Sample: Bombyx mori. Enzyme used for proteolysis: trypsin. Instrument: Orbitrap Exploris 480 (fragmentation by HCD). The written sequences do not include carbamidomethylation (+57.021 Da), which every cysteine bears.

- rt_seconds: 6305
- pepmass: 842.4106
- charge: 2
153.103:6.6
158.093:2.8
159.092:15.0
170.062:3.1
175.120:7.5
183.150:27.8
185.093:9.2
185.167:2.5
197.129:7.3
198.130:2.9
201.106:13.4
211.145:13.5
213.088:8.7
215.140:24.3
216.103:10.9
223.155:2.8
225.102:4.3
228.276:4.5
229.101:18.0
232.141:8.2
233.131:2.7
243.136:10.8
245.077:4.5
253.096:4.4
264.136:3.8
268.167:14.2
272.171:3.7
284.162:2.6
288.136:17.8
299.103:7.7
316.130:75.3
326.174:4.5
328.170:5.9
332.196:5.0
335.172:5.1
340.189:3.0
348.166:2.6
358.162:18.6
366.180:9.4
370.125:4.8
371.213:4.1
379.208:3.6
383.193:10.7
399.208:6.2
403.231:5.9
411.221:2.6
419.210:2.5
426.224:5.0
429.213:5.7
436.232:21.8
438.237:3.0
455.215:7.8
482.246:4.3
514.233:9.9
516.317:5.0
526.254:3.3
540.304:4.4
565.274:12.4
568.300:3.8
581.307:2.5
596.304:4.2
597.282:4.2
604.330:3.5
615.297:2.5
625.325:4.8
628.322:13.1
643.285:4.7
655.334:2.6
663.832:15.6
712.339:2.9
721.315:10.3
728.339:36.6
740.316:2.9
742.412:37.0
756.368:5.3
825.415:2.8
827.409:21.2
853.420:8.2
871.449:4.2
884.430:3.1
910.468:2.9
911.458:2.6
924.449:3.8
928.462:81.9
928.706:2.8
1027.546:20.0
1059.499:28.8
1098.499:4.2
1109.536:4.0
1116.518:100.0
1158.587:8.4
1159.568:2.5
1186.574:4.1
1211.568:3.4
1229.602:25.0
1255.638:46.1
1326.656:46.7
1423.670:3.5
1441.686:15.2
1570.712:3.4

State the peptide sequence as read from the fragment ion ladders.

The precursor appears at m/z 842.4106 with charge 2+; its neutral mass is 1682.807 Da.

y series, read from the C-terminus, starting from water plus a proton (19.018):
y1 175.120: +156.102 = R
y2 232.141: +57.021 = G
y3 379.208: +147.067 = F
y4 436.232: +57.024 = G
y5 565.274: +129.042 = E
y6 728.339: +163.065 = Y
y7 827.409: +99.070 = V
y8 928.462: +101.053 = T
y9 1059.499: +131.037 = M
y10 1116.518: +57.019 = G
y11 1229.602: +113.084 = L/I
y12 1326.656: +97.054 = P
y13 1441.686: +115.030 = D
Delta (MH+ - last y): 242.13 = possibly E + L/I, or K + N

b series | from N-terminus | start H+ (1.007):
b2 243.136: +242.129 = possibly E + L/I, or K + N
b3 358.162: +115.026 = D
b4 455.215: +97.053 = P
b5 568.300: +113.085 = L/I
b6 625.325: +57.025 = G
b7 756.368: +131.043 = M

Sequence with mass gaps: [242.129]DPLGMTVYEGFGR. Mass does not tell L from I, so L stands for either.

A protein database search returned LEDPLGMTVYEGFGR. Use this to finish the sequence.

LE weighs 242.127, for the gap of 242.129.
Calculated mass 1682.797 Da; observed 1682.807 Da.

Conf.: 99%
What each peak is: 175.120 y1+ | 232.141 y2+ | 379.208 y3+ | 436.232 y4+ | 565.274 y5+ | 728.339 y6+ | 827.409 y7+ | 928.462 y8+ | 1059.499 y9+ | 1116.518 y10+ | 1229.602 y11+ | 1326.656 y12+ | 663.832 y12++ | 1441.686 y13+ | 243.136 b2+ | 358.162 b3+ | 455.215 b4+ | 568.300 b5+ | 625.325 b6+ | 756.368 b7+ | 158.093 y1-NH3+ | 419.210 y4-NH3+ | 1098.499 y10-H2O+ | 1423.670 y13-H2O+ | 712.339 y13-H2O++ | 215.140 a2+ | 540.304 a5+ | 183.150 internal-PL-CO | 185.093 internal-DP-CO | 211.145 internal-PL | 213.088 internal-DP | 245.077 internal-ED | 268.167 internal-PLG | 326.174 internal-DPL | 383.193 internal-DPLG | 399.208 internal-PLGM
Likely interfering peptide: WEIPMVGEPELANAK, 2+, precursor 842.42. Ions: 316.130 b2+ | 332.196 y3+ | 403.231 y4+ | 429.213 b3+ | 516.317 y5+ | 742.412 y7+ | 871.449 y8+ | 1027.546 y10+ | 1158.587 y11+ | 1255.638 y12+